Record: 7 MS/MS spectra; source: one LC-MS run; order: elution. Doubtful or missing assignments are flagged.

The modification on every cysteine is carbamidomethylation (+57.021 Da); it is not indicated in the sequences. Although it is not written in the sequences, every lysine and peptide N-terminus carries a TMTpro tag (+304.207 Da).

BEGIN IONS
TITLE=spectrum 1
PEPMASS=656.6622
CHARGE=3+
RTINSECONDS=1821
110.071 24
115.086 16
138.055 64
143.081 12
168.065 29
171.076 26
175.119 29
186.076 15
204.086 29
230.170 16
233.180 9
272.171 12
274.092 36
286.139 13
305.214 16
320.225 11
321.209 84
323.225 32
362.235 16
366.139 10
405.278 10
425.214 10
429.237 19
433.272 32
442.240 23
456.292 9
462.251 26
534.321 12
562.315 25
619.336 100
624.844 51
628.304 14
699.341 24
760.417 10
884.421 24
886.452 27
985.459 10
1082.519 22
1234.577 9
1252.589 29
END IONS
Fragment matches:
175.12,y1
272.17,y2
442.24,y4
628.30,y6
699.34,y7
884.42,y9
985.46,y10
1082.52,y11
1252.59,y13
362.24,b1
433.27,b2
562.32,b3
619.34,b4
886.45,b7
425.21,y4-NH3
1234.58,y13-H2O
405.28,a2
534.32,a3
143.08,internal P(+15.99)G-CO
171.08,internal P(+15.99)G
305.21,tag ion
Best candidate: GAEGPP(+15.99)GPTGQAGEP(+15.99)GPR
Match confidence: medium, 70%

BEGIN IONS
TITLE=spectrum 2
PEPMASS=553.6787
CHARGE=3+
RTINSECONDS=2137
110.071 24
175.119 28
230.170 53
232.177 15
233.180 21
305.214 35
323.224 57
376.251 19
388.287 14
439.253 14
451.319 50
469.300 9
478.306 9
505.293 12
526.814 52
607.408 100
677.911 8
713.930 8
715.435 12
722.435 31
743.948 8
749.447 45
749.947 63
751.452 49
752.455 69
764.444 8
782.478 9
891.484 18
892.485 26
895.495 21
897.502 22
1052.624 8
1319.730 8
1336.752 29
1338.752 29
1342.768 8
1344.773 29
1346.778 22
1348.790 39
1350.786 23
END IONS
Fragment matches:
451.32,y1
607.41,y3
722.44,y4
376.25,b1
505.29,b2
469.30,b3++
1052.62,b4
526.81,b4++
305.21,tag ion
Best candidate: AEKN(+0.98)GVK
Match confidence: high, 99%
Calculated monoisotopic mass: 1658.0185 Da | Mass error: -2.5 ppm | Cleavages seen: 5 of 6 | Stretches of unproven order: G5-V6

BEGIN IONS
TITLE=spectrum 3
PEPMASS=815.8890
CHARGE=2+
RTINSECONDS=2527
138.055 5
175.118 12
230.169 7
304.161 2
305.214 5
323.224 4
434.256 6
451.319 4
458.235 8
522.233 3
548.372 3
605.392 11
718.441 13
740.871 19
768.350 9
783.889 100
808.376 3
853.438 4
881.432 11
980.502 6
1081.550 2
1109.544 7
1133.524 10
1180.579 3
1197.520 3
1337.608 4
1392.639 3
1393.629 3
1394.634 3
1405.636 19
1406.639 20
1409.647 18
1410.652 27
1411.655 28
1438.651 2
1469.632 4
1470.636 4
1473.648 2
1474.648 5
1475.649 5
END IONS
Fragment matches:
175.12,y1
304.16,y2
522.23,y4
1197.52,y10
434.26,b1
768.35,b4
881.43,b5
980.50,b6
1109.54,b7
1180.58,b8
458.24,y4-CH4SO
1133.52,y10-CH4SO
1438.65,b10-H2O
853.44,a5
1081.55,a7
783.89,precursor-CH4SO++
305.21,tag ion
Best candidate: EGM(+31.99)NIVEAM(+15.99)ER
Match confidence: fairly high, 90%
Calculated monoisotopic mass: 1629.7663 Da | Mass error: -1.7 ppm | Cleavages seen: 8 of 10 | Stretches of unproven order: G2-N4

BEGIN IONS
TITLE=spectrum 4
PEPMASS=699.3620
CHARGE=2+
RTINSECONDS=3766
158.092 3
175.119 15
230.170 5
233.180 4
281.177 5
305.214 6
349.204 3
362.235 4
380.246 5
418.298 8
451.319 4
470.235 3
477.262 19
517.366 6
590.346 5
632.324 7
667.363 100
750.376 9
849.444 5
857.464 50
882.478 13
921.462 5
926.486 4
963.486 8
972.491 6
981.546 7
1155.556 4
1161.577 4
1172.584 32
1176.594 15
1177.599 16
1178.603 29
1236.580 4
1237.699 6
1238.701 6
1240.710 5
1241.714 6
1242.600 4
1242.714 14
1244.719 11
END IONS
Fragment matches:
175.12,y1
921.46,y7
362.24,b1
477.26,b2
590.35,b3
750.38,b4
849.44,b5
963.49,b6
158.09,y1-NH3
857.46,y7-CH4SO
972.49,y8-CH4SO
667.36,precursor-CH4SO++
305.21,tag ion
Best candidate: GN(+0.98)LCVNLM(+15.99)R
Match confidence: high, 99%
Calculated monoisotopic mass: 1396.7127 Da | Mass error: -2.4 ppm | Cleavages seen: 7 of 8 | Stretches of unproven order: L7-M8

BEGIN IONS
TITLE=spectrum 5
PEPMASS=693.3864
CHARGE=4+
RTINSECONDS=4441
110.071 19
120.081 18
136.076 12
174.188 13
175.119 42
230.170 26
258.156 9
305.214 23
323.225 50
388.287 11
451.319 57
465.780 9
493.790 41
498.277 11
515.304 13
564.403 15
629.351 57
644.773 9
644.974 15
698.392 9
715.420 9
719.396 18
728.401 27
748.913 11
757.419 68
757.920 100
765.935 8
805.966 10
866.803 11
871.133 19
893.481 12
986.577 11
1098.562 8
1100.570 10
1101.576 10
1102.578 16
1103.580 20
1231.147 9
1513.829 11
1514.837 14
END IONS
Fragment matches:
175.12,y1
515.30,y4
258.16,y4++
715.42,y6
986.58,y9
493.79,y9++
1513.83,y14
757.42,y14++
629.35,b5++
728.40,b7++
498.28,y4-NH3
698.39,y6-NH3
748.91,y14-NH3++
719.40,b7-H2O++
120.08,Imm-F
305.21,tag ion
757.92,y14++ iso1
1514.84,y14 iso1
Best candidate: Q(+0.98)KEFDPTITDASLSLPSRR
Match confidence: fairly high, 85%
Calculated monoisotopic mass: 2769.5158 Da | Mass error: +0.2 ppm | Cleavages seen: 6 of 18 | Stretches of unproven order: Q1-D5, P6-T7, I8-D10, A11-L13, S14-L15, P16-R18

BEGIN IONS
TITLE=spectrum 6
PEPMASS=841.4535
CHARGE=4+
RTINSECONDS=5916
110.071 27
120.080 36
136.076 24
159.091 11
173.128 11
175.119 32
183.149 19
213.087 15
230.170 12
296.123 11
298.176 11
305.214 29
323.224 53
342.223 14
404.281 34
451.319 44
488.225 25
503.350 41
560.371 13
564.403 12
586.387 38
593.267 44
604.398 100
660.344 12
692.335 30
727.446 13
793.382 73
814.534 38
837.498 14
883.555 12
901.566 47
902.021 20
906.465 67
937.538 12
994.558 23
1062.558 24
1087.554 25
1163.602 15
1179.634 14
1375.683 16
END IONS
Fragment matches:
175.12,y1
593.27,y4
692.34,y5
793.38,y6
906.47,y7
1062.56,y9
1163.60,y10
1375.68,y12
404.28,b1
503.35,b2
604.40,b3
814.53,b5
901.57,b6
837.50,b13++
902.02,b14++
937.54,b15++
994.56,b16++
1179.63,b20++
488.23,y3-H2O
586.39,b3-H2O
883.56,b6-H2O
213.09,internal PD
298.18,internal VTP
660.34,internal PPTNLH
110.07,Imm-H
159.09,Imm-W
305.21,tag ion
Best candidate: VVTPLSPPTNLHLEANPDTGVLTVSW(+15.99)ER
Match confidence: medium, 70%

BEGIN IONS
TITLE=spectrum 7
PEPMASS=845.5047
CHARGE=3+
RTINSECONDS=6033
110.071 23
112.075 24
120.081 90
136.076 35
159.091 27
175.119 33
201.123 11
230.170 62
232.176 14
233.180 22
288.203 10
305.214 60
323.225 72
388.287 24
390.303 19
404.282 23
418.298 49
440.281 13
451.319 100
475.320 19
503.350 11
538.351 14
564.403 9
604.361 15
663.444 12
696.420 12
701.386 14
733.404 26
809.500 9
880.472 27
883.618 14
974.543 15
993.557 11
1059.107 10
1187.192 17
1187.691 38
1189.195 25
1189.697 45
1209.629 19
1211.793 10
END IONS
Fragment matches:
451.32,y1
883.62,y2
1211.79,y5
418.30,b1
475.32,b2
604.36,b3
733.40,b4
880.47,b5
993.56,b6
1209.63,b8
390.30,a1
120.08,Imm-F
305.21,tag ion
Best candidate: IGEEFLTDLSQLKK picked at isotope +1
Match confidence: fairly high, 90%
Calculated monoisotopic mass: 2532.4985 Da | Cleavages seen: 10 of 13 | Stretches of unproven order: T7-D8, S10-L12

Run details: Species of origin: Homo sapiens. The proteins had been digested by trypsin. Instrument: Orbitrap Exploris 480, HCD.